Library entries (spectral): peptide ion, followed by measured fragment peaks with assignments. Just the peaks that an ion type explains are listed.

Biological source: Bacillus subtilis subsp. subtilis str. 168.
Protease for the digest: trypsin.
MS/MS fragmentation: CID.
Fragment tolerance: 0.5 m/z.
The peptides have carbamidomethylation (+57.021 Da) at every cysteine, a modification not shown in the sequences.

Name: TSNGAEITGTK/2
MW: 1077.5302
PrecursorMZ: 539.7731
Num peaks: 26
161.14 2 a(2)
189.11 5 b(2)
305.24 5 y(3)
343.14 2 b(4)-NH3
360.21 3 b(4)
406.24 13 y(4)
407.26 3 y(4) iso1
413.20 3 b(5)-H2O
414.14 3 b(5)-NH3
431.27 2 b(5)
445.81 25 y(9)++
519.20 15 y(5)
520.36 4 y(5) iso1
530.94 100 precursor-H2O++
560.26 2 b(6)
648.35 23 y(6)
649.38 6 y(6) iso1
655.34 2 b(7)-H2O
673.40 3 b(7)
719.42 7 y(7)
720.43 4 y(7) iso1
774.51 2 b(8)
776.48 25 y(8)
777.50 8 y(8) iso1
890.48 39 y(9)
891.54 15 y(9) iso1
Confidence in the match: 99%